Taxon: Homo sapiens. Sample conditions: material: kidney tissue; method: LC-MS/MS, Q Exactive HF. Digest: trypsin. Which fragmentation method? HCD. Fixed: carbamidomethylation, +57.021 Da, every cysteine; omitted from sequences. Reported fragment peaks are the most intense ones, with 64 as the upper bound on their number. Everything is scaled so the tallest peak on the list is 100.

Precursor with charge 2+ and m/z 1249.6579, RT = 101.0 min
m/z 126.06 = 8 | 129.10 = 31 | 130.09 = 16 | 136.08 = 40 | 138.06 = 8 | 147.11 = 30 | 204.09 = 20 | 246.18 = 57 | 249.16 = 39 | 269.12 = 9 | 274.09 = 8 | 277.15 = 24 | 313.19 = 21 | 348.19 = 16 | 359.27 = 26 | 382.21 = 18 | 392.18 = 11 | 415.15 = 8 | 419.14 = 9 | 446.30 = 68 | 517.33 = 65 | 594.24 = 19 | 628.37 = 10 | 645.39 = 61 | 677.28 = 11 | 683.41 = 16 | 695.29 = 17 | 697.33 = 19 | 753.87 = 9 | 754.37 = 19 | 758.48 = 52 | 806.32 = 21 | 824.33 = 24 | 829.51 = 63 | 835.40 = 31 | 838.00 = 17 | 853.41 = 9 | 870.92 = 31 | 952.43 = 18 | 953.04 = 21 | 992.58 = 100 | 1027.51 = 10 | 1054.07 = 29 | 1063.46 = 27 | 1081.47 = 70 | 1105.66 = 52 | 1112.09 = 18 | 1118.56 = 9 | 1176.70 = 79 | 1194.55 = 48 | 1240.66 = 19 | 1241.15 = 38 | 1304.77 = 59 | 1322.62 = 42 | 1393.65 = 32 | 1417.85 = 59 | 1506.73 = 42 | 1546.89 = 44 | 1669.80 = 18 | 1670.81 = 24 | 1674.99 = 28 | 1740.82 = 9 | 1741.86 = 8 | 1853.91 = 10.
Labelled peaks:
- y1-H2O, 129.10
- y1-NH3, 130.09
- immonium Y, 136.08
- y1, 147.11
- y2, 246.18
- a2, 249.16
- b2, 277.15
- internal-LQA, 313.19
- internal-ALY, 348.19
- y3, 359.27
- b3, 392.18
- internal-DSDT, 419.14
- y4, 446.30
- y5, 517.33
- b5, 594.24
- y6-NH3, 628.37
- y6, 645.39
- b6-H2O, 677.28
- b6, 695.29
- b12(2+), 697.33
- b13(2+), 753.87
- y7, 758.48
- b7-H2O, 806.32
- b7, 824.33
- y8, 829.51
- b14(2+), 835.40
- y15(2+), 838.00
- b15(2+), 870.92
- b8, 952.43
- y17(2+), 953.04
- y9, 992.58
- y19(2+), 1054.07
- b9-H2O, 1063.46
- b9, 1081.47
- y10, 1105.66
- b20-NH3(2+), 1118.56
- y11, 1176.70
- b10, 1194.55
- precursor-H2O(2+), 1240.66
- precursor-NH3(2+), 1241.15
- y12, 1304.77
- b11, 1322.62
- b12, 1393.65
- y13, 1417.85
- b13, 1506.73
- y14, 1546.89
- b14, 1669.80
- b14 iso1, 1670.81
- y15, 1674.99
- b15, 1740.82
- b16, 1853.91
Likeliest peptide: YLDSDTEKELQALYALQASIVK
Probability correct: 0.99
Other candidates: none close
Molecular formula: C112H180N26O38; Calculated mass: 2497.2952 Da; Precursor error: +2.4 ppm; Share of listed intensity explained: 91%; Backbone bonds with an ion: 19 of 21; Organism: Homo sapiens